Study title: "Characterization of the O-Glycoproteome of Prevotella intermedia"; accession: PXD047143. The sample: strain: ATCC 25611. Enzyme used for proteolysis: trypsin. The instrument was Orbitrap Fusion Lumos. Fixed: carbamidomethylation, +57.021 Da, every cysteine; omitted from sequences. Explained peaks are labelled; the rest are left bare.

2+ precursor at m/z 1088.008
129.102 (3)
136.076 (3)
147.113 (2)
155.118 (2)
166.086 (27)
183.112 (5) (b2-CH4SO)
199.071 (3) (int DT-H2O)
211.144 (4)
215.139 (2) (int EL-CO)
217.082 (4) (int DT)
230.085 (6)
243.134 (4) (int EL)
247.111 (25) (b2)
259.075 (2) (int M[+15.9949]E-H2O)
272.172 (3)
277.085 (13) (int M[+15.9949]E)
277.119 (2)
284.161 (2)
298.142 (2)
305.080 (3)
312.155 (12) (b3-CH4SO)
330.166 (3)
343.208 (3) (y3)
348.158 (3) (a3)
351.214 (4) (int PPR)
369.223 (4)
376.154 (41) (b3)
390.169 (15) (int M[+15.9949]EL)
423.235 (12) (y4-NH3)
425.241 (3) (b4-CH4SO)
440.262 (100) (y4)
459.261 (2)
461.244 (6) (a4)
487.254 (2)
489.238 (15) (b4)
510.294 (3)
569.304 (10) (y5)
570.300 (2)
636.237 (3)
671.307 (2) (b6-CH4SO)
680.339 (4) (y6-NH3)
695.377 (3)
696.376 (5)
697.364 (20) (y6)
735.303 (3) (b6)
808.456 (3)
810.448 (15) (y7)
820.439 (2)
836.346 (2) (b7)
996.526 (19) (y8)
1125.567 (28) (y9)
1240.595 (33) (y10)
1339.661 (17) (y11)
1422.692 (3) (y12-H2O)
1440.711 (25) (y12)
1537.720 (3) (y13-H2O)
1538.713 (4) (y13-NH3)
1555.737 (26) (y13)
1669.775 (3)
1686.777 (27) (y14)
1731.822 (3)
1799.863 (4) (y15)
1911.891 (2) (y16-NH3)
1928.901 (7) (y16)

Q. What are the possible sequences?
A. VM[+15.9949]ELMDTVDEWIQEPPRA 0.99